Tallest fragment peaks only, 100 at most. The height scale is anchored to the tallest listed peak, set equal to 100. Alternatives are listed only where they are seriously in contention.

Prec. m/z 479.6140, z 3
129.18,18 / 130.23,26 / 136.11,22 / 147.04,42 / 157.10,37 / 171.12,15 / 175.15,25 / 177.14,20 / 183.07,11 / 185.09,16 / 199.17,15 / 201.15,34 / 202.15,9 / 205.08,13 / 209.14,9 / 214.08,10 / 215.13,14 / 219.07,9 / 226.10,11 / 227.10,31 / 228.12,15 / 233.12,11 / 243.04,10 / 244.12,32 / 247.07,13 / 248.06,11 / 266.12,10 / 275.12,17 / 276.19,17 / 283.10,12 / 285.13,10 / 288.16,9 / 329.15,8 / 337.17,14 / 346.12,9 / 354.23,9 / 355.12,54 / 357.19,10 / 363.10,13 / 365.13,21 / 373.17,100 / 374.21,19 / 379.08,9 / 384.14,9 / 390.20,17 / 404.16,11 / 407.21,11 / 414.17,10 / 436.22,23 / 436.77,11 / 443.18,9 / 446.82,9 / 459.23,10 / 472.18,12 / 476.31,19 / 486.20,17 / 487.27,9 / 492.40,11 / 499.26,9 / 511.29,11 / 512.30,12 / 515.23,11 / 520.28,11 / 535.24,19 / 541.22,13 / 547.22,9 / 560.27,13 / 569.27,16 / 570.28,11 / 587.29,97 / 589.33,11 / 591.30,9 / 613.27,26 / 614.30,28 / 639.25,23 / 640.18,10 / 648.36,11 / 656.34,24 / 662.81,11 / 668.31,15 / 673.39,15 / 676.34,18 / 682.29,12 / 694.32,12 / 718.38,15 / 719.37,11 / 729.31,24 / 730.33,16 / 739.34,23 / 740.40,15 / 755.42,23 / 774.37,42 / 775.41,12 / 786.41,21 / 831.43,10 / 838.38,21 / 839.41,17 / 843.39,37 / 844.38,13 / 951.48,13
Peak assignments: 147.04 y1; 276.19 y2; 373.17 y3; 486.20 y4; 656.34 y6; 755.42 y7; 446.82 y8^2; 560.27 y11^2; 171.12 b2; 682.29 b7; 951.48 b10; 476.31 b10^2; 374.21 y3+i
ID: IGFVGAHVAVLPEK
ID confidence: 99%
Modifications: none
Formula: C68H109N17O17
Monoisotopic mass: 1435.8187 Da
Error: +1.0 ppm
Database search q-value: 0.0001
Protein match: Radical SAM (Tery_4964, Q10V46)
Measured neutral mass: 1435.820 Da
Order taken from the database: I1-G2, V4-A6, A9-V10

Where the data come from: organism=Trichodesmium erythraeum IMS101. Experimental condition: strain: IMS101. For digestion, trypsin was used. The instrument used was Orbitrap Fusion. Fragment m/z values are accurate only to about 0.5.